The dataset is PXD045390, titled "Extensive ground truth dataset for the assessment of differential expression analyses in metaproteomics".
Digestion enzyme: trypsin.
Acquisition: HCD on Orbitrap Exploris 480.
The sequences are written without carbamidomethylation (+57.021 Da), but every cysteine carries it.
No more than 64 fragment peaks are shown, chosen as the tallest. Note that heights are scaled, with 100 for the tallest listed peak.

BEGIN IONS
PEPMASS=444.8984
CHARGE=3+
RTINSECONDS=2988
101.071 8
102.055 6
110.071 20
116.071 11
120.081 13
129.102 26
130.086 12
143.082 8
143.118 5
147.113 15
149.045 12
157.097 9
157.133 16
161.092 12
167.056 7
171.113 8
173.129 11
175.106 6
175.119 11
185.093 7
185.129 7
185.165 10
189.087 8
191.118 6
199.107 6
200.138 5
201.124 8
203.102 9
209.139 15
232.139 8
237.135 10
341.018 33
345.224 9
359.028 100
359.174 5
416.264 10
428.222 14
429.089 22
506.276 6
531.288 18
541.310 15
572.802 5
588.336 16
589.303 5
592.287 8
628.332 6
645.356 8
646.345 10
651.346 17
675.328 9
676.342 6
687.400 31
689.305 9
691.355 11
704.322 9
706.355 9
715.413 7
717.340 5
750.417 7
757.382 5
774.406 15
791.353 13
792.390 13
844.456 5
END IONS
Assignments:
- y5, 531.288
- a2, 161.092
- y1, 175.119
- y4, 416.264
- b7, 689.305
- y3, 345.224
- y2, 232.139
- b2, 189.087
- y7, 715.413
- imm(E), 102.055
- y8, 844.456
- y11^2+, 572.802
Ranked matches:
1. STGDKEALN(+0.98)AIGR, probability 0.90
PTMs: deamidation on N9; Formula: C54H93N17O22; Monoisotopic mass: 1331.6681 Da; Error: +3.9 ppm; Share of listed intensity explained: 14%; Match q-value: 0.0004; Order taken from the database: S1-T2, G3-K5